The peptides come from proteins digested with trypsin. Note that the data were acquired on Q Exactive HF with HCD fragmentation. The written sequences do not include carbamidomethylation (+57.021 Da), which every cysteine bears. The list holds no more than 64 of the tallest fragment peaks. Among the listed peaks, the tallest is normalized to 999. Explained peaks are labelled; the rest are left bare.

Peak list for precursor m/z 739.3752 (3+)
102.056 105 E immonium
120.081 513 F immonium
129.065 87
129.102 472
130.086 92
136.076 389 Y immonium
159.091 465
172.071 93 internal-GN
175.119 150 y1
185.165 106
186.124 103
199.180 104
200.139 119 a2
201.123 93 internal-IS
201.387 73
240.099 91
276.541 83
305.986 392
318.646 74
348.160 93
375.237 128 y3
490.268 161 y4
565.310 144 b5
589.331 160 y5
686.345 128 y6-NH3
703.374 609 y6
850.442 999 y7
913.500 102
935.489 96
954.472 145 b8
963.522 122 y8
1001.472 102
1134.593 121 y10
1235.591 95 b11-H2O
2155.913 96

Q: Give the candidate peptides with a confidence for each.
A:
1. QVHISPYEQGNIFNVDSLR [confident, 99%]

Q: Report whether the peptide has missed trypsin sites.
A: None.

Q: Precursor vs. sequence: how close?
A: We calculate m/z 739.3747, so the error is +0.7 ppm.